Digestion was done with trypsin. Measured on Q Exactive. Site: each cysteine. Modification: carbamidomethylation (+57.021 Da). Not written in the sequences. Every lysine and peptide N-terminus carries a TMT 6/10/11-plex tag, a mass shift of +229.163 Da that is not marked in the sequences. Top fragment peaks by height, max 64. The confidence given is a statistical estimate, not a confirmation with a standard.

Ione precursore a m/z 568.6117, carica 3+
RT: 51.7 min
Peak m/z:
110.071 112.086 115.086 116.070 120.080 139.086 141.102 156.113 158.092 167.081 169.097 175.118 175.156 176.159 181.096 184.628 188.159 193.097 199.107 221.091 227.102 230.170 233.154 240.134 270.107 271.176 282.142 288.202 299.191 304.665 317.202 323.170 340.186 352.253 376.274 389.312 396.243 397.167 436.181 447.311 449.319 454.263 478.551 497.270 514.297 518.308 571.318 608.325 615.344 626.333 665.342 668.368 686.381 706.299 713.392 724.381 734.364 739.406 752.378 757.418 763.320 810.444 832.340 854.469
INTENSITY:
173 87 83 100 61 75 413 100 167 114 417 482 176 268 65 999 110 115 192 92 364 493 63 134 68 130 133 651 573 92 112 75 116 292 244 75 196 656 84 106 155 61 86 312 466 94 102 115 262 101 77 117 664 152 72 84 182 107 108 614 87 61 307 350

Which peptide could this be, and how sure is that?
1. S(+79.97)PPDGSPAATPEIR: 99%

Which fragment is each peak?
112.09 -> R-NH3 immonium | 141.10 -> internal-PA-CO | 158.09 -> y1-NH3 | 169.10 -> internal-PA | 175.12 -> y1 | 181.10 -> internal-TP-H2O | 199.11 -> internal-TP | 227.10 -> internal-PE | 230.17 -> whole tag | 240.13 -> internal-PAA | 270.11 -> internal-PDG | 271.18 -> y2-NH3 | 288.20 -> y2 | 340.19 -> internal-PEI | 396.24 -> b2-H3PO4 | 397.17 -> b1 | 497.27 -> y4-NH3 | 514.30 -> y4 | 608.33 -> b4-H3PO4 | 615.34 -> y5 | 665.34 -> b5-H3PO4 | 668.37 -> y6-H2O | 686.38 -> y6 | 706.30 -> b4 | 739.41 -> y7-H2O | 752.38 -> b6-H3PO4 | 757.42 -> y7 | 763.32 -> b5 | 832.34 -> b6-H2O | 854.47 -> y8

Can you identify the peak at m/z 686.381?
m/z 686.381 is due to y6, that is, the last 6 residues (ATPEIR), charge 1+.

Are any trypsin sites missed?
Zero.

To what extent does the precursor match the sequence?
The m/z should be 568.6116 in theory, so the error is +0.1 ppm.

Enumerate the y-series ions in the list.
y1, y2, y4, y5, y6, y7 and y8.